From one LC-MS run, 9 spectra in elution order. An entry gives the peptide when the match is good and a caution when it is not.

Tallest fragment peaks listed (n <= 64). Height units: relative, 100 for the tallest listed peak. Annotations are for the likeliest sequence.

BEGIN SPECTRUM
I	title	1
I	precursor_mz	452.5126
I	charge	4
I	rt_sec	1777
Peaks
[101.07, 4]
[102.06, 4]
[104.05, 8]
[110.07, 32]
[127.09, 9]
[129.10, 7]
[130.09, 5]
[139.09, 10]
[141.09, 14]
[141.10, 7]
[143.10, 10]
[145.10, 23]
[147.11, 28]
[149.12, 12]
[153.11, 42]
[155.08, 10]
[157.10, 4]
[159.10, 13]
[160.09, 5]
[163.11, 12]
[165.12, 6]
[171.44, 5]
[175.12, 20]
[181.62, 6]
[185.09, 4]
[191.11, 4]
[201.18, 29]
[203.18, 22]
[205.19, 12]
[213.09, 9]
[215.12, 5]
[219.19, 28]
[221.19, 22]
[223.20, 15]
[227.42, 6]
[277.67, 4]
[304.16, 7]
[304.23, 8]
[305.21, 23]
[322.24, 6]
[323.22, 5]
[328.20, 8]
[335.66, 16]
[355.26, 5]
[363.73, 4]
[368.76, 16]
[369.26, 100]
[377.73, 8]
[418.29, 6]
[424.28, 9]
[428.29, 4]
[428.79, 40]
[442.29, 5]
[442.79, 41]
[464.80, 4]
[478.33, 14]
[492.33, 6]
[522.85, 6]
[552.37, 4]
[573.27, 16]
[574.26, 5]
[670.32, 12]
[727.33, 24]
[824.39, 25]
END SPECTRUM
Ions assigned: b1 2+ at 369.26; b2 2+ at 442.79; y8 at 824.39; y7 at 727.33; y1 at 175.12; y5 at 573.27; y6 2+ at 335.66; y6 at 670.32; y2 at 304.16; b3 2+ at 492.33; Imm-E at 102.06
Rank 1: [iTRAQ8plex]-K[iTRAQ8plex]FVPGPGT[Dehydrated]EER, likely; [iTRAQ8plex]-K[iTRAQ8plex]FVPGPGTE[Dehydrated]ER, long shot
These differ only in where the modification sits.

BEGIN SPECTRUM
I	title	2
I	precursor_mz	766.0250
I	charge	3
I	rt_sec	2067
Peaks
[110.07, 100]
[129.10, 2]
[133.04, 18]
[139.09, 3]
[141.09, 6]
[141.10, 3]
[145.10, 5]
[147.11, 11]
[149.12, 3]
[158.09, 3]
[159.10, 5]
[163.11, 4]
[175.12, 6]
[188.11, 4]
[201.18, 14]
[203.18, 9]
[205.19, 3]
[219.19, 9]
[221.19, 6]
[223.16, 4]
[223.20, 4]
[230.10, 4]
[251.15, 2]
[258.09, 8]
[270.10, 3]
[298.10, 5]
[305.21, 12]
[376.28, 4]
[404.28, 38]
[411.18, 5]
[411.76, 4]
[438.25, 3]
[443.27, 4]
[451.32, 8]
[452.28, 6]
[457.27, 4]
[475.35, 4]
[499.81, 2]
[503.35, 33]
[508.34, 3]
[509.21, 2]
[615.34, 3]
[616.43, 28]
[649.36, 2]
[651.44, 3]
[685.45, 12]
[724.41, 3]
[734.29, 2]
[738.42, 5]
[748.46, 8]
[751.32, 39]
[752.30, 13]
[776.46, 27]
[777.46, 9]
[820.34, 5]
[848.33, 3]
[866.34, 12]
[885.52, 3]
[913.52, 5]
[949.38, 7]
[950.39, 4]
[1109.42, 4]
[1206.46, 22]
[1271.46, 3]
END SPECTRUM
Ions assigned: Imm-H at 110.07; y7 at 751.32; b1 at 404.28; b2 at 503.35; b3 at 616.43; b4 at 776.46; y11-CH4SO at 1206.46; Imm-C(cam) at 133.04; y13-NH3 2+ at 752.30; y8 at 866.34; int PC[Carbamidomethyl] at 258.09; y9-CH4SO at 949.38; y1 at 175.12; b5 at 913.52; int C[Carbamidomethyl]H at 298.10; int IC[Carbamidomethyl]H at 411.18; b5 2+ at 457.27; a1 at 376.28; a2 at 475.35; int HL-CO at 223.16; int PC[Carbamidomethyl]-CO at 230.10; int C[Carbamidomethyl]H-CO at 270.10; y8-H2O at 848.33; y1-NH3 at 158.09; a5 at 885.52; y4 at 509.21; y7-NH3 at 734.29; int HL at 251.15
Rank 1: [iTRAQ8plex]-VVIC[Carbamidomethyl]HLPC[Carbamidomethyl]M[Oxidation]N[Deamidated]GGQC[Carbamidomethyl]SSR, very likely
Elemental formula: C85[13C]7H154N29[15N]O30S4 | Monoisotopic mass: 2295.0535 Da | Share of listed intensity explained: 68%

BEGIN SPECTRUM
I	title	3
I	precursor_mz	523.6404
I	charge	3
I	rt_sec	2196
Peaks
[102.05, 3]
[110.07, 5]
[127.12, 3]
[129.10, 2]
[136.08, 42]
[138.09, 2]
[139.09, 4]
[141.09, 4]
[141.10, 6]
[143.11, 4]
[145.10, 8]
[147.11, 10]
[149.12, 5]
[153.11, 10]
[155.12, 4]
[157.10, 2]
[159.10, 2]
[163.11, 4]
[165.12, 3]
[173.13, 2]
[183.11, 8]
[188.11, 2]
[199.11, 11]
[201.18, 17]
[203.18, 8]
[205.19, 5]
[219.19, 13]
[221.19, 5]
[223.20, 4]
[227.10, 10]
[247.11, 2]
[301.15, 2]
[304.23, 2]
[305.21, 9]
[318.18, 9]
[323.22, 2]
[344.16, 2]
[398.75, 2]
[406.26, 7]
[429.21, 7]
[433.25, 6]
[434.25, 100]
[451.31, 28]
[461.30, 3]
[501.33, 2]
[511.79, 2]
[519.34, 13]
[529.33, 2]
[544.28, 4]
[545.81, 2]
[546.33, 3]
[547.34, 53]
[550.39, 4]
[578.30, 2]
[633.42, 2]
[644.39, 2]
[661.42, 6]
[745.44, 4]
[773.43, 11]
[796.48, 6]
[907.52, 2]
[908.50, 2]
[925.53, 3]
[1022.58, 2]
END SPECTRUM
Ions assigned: b1 at 434.25; b2 at 547.34; Imm-Y at 136.08; y1 at 451.31; a2 at 519.34; b4 at 773.43; int PE-CO at 199.11; int PE at 227.10; tag ion at 305.21; int T[Dehydrated]V at 183.11; a1 at 406.26; y4 at 796.48; int T[Dehydrated]V-CO at 155.12; y2 at 550.39; a4 at 745.44; Imm-E at 102.05; y5 at 925.53; int YT[Dehydrated] at 247.11; y5-H2O at 907.52; b2-H2O at 529.33; y4 2+ at 398.75; y3 at 633.42; b3 at 644.39; y6 at 1022.58; y6 2+ at 511.79; y5-NH3 at 908.50
Rank 1: [iTRAQ8plex]-ELPEYT[Dehydrated]VK[iTRAQ8plex], very likely
Elemental formula: C59[13C]14H117N15[15N]2O20 | Monoisotopic mass: 1567.9071 Da | Share of listed intensity explained: 65%

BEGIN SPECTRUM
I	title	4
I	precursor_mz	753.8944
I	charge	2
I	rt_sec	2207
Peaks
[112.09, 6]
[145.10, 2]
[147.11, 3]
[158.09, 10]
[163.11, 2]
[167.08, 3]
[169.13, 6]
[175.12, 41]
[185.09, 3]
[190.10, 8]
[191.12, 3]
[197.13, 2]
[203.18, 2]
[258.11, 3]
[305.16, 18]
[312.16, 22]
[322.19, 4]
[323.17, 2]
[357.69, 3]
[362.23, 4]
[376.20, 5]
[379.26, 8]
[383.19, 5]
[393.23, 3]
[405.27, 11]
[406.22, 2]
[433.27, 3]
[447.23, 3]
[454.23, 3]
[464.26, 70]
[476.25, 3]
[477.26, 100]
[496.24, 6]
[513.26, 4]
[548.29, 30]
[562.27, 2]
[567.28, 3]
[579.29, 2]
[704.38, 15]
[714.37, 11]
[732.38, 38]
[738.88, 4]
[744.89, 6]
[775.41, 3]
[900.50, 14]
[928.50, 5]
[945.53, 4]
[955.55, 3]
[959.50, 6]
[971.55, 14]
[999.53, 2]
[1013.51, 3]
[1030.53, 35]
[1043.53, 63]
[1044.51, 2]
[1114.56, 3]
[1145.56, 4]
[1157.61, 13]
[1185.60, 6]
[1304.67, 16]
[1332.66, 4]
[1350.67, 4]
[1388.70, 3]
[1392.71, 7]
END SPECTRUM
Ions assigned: b1 at 477.26; y4 at 464.26; b7 at 1043.53; y1 at 175.12; b4 at 732.38; y10 at 1030.53; b2 at 548.29; int PVD at 312.16; y2-NH3 at 305.16; a10 at 1304.67; a4 at 704.38; a6 at 900.50; a9 at 1157.61; b4-H2O at 714.37; y1-NH3 at 158.09; Imm-R-NH3 at 112.09; b9 at 1185.60; int PSPVD at 496.24; int PV-CO at 169.13; precursor-H2O 2+ at 744.89; y9 at 959.50; y3-NH3 at 376.20; b6 at 928.50; int PVDA at 383.19; y2 at 322.19; b10 at 1332.66; int PSPVDA at 567.28; y10-NH3 at 1013.51; b8 at 1114.56; int PVDAA at 454.23; int PS at 185.09; y4-NH3 at 447.23; y7 at 775.41; int DAA at 258.11; int PS-H2O at 167.08; y3 at 393.23; y5 at 579.29; y5-NH3 at 562.27; int PV at 197.13
Rank 1: [iTRAQ8plex]-D[Carbamidomethyl]APSPVDAAFR, very likely
Elemental formula: C59[13C]7H103N18[15N]O21 | Monoisotopic mass: 1505.7781 Da | Share of listed intensity explained: 84%

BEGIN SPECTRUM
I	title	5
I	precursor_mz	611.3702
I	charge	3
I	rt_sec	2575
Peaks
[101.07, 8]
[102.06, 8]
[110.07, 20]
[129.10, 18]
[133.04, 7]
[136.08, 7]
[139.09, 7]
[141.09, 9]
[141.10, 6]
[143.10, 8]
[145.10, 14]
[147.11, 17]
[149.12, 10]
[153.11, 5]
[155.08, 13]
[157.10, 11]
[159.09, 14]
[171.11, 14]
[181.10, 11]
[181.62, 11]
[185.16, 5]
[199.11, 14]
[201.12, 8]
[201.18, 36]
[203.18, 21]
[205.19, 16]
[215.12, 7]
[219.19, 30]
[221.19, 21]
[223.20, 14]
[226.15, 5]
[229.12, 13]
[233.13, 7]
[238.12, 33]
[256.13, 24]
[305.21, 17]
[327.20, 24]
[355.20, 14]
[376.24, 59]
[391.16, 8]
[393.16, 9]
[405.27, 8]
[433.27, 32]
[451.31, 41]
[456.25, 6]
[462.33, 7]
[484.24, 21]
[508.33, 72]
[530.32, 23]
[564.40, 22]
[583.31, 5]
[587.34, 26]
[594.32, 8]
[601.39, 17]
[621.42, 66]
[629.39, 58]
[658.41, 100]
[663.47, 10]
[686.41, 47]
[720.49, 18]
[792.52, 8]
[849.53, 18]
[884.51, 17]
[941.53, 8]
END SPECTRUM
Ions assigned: nothing assigned
Rank 1: none found

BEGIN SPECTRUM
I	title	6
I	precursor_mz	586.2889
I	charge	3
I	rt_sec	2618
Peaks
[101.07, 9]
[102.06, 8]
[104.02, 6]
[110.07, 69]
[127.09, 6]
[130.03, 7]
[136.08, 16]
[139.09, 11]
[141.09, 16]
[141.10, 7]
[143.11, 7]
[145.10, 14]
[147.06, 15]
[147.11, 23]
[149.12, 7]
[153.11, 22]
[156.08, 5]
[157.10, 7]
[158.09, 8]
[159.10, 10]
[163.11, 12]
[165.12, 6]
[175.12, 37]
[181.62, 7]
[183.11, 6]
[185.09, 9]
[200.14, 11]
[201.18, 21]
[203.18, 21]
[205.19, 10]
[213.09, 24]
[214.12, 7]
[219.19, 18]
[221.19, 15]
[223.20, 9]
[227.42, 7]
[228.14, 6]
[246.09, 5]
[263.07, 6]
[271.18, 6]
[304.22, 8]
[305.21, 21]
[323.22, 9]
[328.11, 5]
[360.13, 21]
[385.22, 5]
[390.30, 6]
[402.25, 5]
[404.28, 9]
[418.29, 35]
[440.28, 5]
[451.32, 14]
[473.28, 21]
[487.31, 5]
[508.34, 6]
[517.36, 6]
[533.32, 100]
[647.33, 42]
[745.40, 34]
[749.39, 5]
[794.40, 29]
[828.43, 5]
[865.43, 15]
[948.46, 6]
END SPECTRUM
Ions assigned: b2 at 533.32; y5 at 647.33; y1 at 175.12; b1 at 418.29; b4 at 745.40; y6 at 794.40; y4 at 473.28; y7 at 865.43; y1-NH3 at 158.09; y2-NH3 at 271.18; a1 at 390.30; int DPD at 328.11; b5-CH4SO at 828.43; y3-NH3 at 385.22; y3 at 402.25
Rank 1: [iTRAQ8plex]-LDPDM[Oxidation]AFC[Propionamide]ANIR, very likely
Elemental formula: C68[13C]7H121N20[15N]O23S2 | Monoisotopic mass: 1755.8591 Da | Share of listed intensity explained: 38%

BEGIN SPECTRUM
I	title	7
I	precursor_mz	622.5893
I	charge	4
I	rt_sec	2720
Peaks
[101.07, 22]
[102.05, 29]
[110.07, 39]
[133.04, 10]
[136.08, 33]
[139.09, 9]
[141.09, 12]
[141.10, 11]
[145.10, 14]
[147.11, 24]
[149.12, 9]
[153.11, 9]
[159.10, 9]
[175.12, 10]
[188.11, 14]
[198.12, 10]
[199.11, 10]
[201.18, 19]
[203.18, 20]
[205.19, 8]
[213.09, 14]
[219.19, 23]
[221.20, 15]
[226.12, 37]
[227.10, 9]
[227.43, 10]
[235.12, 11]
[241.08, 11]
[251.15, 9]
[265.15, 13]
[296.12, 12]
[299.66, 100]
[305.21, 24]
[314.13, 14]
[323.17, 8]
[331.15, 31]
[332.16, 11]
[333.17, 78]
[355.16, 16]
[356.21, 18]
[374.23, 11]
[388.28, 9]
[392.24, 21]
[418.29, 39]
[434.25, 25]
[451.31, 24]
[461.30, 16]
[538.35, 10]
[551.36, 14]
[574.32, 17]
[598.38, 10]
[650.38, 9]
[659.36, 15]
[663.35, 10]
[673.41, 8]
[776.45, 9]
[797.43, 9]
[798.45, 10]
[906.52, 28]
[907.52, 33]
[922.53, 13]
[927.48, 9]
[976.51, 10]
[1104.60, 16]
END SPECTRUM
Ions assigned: nothing assigned
Rank 1: unidentified

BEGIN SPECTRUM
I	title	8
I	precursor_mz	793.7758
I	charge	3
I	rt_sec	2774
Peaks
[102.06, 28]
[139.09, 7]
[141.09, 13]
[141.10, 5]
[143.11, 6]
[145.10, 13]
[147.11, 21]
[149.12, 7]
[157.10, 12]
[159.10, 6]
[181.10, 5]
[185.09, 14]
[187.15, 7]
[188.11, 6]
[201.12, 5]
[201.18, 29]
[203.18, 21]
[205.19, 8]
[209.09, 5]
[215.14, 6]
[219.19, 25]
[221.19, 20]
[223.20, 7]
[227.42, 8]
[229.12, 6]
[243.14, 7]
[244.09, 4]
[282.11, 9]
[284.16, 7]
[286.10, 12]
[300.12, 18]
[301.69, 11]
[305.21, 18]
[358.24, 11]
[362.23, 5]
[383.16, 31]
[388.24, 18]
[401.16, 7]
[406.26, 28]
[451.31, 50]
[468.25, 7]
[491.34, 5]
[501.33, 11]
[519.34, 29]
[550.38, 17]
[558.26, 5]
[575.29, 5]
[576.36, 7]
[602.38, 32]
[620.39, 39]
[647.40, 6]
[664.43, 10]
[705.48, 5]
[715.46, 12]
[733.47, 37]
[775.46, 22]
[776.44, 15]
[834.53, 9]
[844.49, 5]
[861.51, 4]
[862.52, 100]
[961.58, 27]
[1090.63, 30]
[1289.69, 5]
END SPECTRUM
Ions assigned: b5 at 862.52; y1 at 451.31; b3 at 620.39; b4 at 733.47; b3-H2O at 602.38; b7 at 1090.63; b2 at 519.34; b1 at 406.26; Imm-E at 102.06; b6 at 961.58; tag ion at 305.21; int PSD at 300.12; y2 at 550.38; y4 at 776.44; int PS at 185.09; int PS-CO at 157.10; b4-H2O at 715.46; b2-H2O at 501.33; int PSD-H2O at 282.11; a5 at 834.53; int PSDT at 401.16; int LE at 243.14; y3 at 647.40; int EV at 229.12; a2 at 491.34; a4 at 705.48; int EV-CO at 201.12; y9 at 1289.69
Rank 1: [iTRAQ8plex]-TITLEVEPSDTIEN[Ammonia-loss]VK[iTRAQ8plex], long shot

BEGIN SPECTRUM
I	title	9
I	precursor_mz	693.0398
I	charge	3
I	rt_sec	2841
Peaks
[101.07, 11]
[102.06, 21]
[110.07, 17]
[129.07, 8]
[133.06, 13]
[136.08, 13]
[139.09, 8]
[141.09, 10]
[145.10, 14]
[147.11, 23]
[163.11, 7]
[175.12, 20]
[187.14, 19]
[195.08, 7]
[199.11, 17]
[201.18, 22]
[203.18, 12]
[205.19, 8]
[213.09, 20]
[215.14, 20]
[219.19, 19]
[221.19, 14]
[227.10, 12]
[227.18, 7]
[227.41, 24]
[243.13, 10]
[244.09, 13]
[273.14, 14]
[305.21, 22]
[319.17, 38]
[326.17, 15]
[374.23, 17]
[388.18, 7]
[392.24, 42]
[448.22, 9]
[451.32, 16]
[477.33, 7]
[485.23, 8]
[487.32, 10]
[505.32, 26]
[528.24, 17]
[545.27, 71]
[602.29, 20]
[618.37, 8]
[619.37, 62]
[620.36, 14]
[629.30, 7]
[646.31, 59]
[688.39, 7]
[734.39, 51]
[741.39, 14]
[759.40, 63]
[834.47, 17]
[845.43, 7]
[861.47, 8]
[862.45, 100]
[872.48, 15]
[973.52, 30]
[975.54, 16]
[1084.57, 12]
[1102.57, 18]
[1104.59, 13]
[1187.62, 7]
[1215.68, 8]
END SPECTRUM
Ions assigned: b5 at 862.45; y5 at 545.27; y7 at 759.40; b3 at 619.37; y6 at 646.31; b4 at 734.39; b1 at 392.24; y3 at 319.17; y9 at 973.52; b2 at 505.32; tag ion at 305.21; Imm-E at 102.06; int TL at 215.14; y1 at 175.12; int TL-CO at 187.14; y10 at 1102.57; y5-NH3 at 528.24; int TP at 199.11; b6 at 975.54; y8 at 872.48; y5 2+ at 273.14; y7-H2O at 741.39; b7 at 1104.59; int N[Deamidated]Q at 244.09; int PE at 227.10; y10-H2O at 1084.57; Imm-Q at 101.07; int IE at 243.13; b2-H2O at 487.32; y4 at 448.22; y11 at 1215.68; b5-NH3 at 845.43; int LL at 227.18; b8-H2O at 1187.62; y6-NH3 at 629.30; a2 at 477.33
Rank 1: [iTRAQ8plex]-SLNN[Deamidated]QIETLLTPEGSR, likely; [iTRAQ8plex]-SLN[Deamidated]NQIETLLTPEGSR, long shot
These differ only in where the modification sits.

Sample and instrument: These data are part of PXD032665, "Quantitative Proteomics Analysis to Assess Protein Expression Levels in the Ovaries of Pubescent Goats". Source species: Capra hircus. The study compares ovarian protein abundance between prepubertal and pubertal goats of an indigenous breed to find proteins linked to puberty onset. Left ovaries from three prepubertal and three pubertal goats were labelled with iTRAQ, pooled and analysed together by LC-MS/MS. Sample details: strain: Anhui white goat; material: ovary; itraq mix: prepubertal and pubertal ovaries. The proteins underwent trypsin digestion. Spectrometer: Q Exactive HF.